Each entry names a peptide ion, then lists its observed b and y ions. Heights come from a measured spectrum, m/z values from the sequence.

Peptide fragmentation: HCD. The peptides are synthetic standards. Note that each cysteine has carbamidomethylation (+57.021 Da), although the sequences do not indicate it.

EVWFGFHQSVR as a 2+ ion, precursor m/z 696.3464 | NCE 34
m/z:175.119 | h:52 | label:y1
m/z:229.118 | h:15 | label:b2
m/z:274.187 | h:4 | label:y2
m/z:313.672 | h:9 | label:y5(2+)
m/z:361.219 | h:15 | label:y3
m/z:415.198 | h:11 | label:b3
m/z:415.717 | h:18 | label:y7(2+)
m/z:489.251 | h:15 | label:y8(2+)
m/z:489.278 | h:14 | label:y4
m/z:582.291 | h:18 | label:y9(2+)
m/z:626.337 | h:35 | label:y5
m/z:773.405 | h:16 | label:y6
m/z:830.427 | h:100 | label:y7
m/z:977.495 | h:82 | label:y8
m/z:1163.574 | h:37 | label:y9

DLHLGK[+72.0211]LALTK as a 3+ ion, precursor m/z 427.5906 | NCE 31
m/z:147.113 | h:71 | label:y1
m/z:216.644 | h:2 | label:y4(2+)
m/z:248.160 | h:100 | label:y2
m/z:273.186 | h:4 | label:y5(2+)
m/z:361.245 | h:58 | label:y3
m/z:366.177 | h:37 | label:b3
m/z:368.703 | h:28 | label:b6(2+)
m/z:373.245 | h:4 | label:y6(2+)
m/z:425.245 | h:3 | label:b7(2+)
m/z:432.282 | h:99 | label:y4
m/z:479.261 | h:23 | label:b4
m/z:526.827 | h:15 | label:y9(2+)
m/z:536.283 | h:21 | label:b5
m/z:545.366 | h:40 | label:y5
m/z:736.399 | h:46 | label:b6
m/z:802.503 | h:1 | label:y7
m/z:849.483 | h:11 | label:b7
m/z:915.587 | h:1 | label:y8
m/z:920.520 | h:1 | label:b8
m/z:1033.604 | h:4 | label:b9

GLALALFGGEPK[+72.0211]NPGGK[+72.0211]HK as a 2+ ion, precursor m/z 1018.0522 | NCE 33
m/z:147.113 | h:11 | label:y1
m/z:171.113 | h:22 | label:b2
m/z:242.150 | h:56 | label:b3
m/z:284.172 | h:8 | label:y2
m/z:355.234 | h:23 | label:b4
m/z:426.271 | h:45 | label:b5
m/z:484.288 | h:6 | label:y3
m/z:539.355 | h:8 | label:b6
m/z:541.309 | h:10 | label:y4
m/z:553.801 | h:6 | label:y9(2+)
m/z:598.331 | h:8 | label:y5
m/z:695.383 | h:100 | label:y6
m/z:809.426 | h:28 | label:y7
m/z:1106.595 | h:93 | label:y9
m/z:1235.638 | h:6 | label:y10
m/z:1292.659 | h:16 | label:y11
m/z:1349.681 | h:67 | label:y12
m/z:1496.749 | h:50 | label:y13
m/z:1609.833 | h:18 | label:y14
m/z:1680.870 | h:13 | label:y15

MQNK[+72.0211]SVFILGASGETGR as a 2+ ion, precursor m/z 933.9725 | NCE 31
m/z:175.119 | h:72 | label:y1
m/z:232.140 | h:10 | label:y2
m/z:260.106 | h:54 | label:b2
m/z:374.149 | h:24 | label:b3
m/z:462.231 | h:13 | label:y4
m/z:519.252 | h:22 | label:y5
m/z:567.305 | h:1 | label:b9(2+)
m/z:574.265 | h:45 | label:b4
m/z:606.284 | h:38 | label:y6
m/z:661.297 | h:15 | label:b5
m/z:677.321 | h:48 | label:y7
m/z:703.361 | h:12 | label:b13(2+)
m/z:734.343 | h:96 | label:y8
m/z:804.423 | h:11 | label:y15(2+)
m/z:846.917 | h:2 | label:b16(2+)
m/z:847.427 | h:76 | label:y9
m/z:907.434 | h:11 | label:b7
m/z:960.511 | h:31 | label:y10
m/z:1020.518 | h:3 | label:b8
m/z:1107.579 | h:100 | label:y11
m/z:1206.648 | h:61 | label:y12
m/z:1293.680 | h:74 | label:y13
m/z:1493.796 | h:1 | label:y14
m/z:1607.839 | h:12 | label:y15

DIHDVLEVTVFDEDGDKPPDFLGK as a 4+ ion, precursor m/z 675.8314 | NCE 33
m/z:147.113 | h:26 | label:y1
m/z:204.134 | h:16 | label:y2
m/z:229.118 | h:13 | label:b2
m/z:461.237 | h:10 | label:b8(2+)
m/z:481.204 | h:28 | label:b4
m/z:580.273 | h:31 | label:b5
m/z:659.320 | h:19 | label:y12(2+)
m/z:676.366 | h:100 | label:y6
m/z:693.357 | h:23 | label:b6
m/z:716.833 | h:28 | label:y13(2+)
m/z:773.419 | h:48 | label:y7
m/z:790.367 | h:42 | label:y14(2+)
m/z:822.399 | h:47 | label:b7
m/z:839.902 | h:17 | label:y15(2+)
m/z:890.425 | h:25 | label:y16(2+)
m/z:921.468 | h:21 | label:b8

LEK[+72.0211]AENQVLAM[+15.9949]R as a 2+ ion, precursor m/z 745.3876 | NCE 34
m/z:175.119 | h:35 | label:y1
m/z:243.134 | h:33 | label:b2
m/z:322.154 | h:24 | label:y2
m/z:393.191 | h:67 | label:y3
m/z:443.250 | h:78 | label:b3
m/z:506.276 | h:55 | label:y4
m/z:514.287 | h:20 | label:b4
m/z:605.344 | h:42 | label:y5
m/z:624.324 | h:11 | label:y10(2+)
m/z:733.403 | h:22 | label:y6
m/z:847.445 | h:54 | label:y7
m/z:885.431 | h:8 | label:b7
m/z:976.488 | h:78 | label:y8
m/z:1047.525 | h:100 | label:y9
m/z:1247.641 | h:30 | label:y10

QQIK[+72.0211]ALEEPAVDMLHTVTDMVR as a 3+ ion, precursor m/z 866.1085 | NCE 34
m/z:175.119 | h:92 | label:y1
m/z:257.124 | h:59 | label:b2
m/z:370.208 | h:42 | label:b3
m/z:405.228 | h:47 | label:y3
m/z:479.742 | h:18 | label:y8(2+)
m/z:520.255 | h:9 | label:y4
m/z:555.295 | h:96 | label:b9(2+)
m/z:570.325 | h:7 | label:b4
m/z:621.302 | h:29 | label:y5
m/z:720.371 | h:33 | label:y6
m/z:792.897 | h:59 | label:y14(2+)
m/z:821.419 | h:73 | label:y7
m/z:857.419 | h:25 | label:y15(2+)
m/z:958.477 | h:100 | label:y8
m/z:978.482 | h:10 | label:y17(2+)
m/z:1014.000 | h:13 | label:y18(2+)
m/z:1071.562 | h:34 | label:y9
m/z:1202.602 | h:28 | label:y10
m/z:1234.630 | h:8 | label:y21(2+)
m/z:1317.629 | h:49 | label:y11
m/z:1416.697 | h:23 | label:y12
m/z:1584.787 | h:52 | label:y14
m/z:1713.830 | h:9 | label:y15

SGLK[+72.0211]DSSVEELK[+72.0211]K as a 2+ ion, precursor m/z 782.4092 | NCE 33
m/z:145.061 | h:4 | label:b2
m/z:147.113 | h:25 | label:y1
m/z:258.145 | h:17 | label:b3
m/z:347.229 | h:45 | label:y2
m/z:409.237 | h:4 | label:y6(2+)
m/z:458.261 | h:17 | label:b4
m/z:460.313 | h:21 | label:y3
m/z:573.288 | h:8 | label:b5
m/z:589.356 | h:14 | label:y4
m/z:653.840 | h:10 | label:y10(2+)
m/z:718.398 | h:23 | label:y5
m/z:817.467 | h:13 | label:y6
m/z:904.499 | h:27 | label:y7
m/z:991.531 | h:51 | label:y8
m/z:1106.558 | h:100 | label:y9
m/z:1306.674 | h:39 | label:y10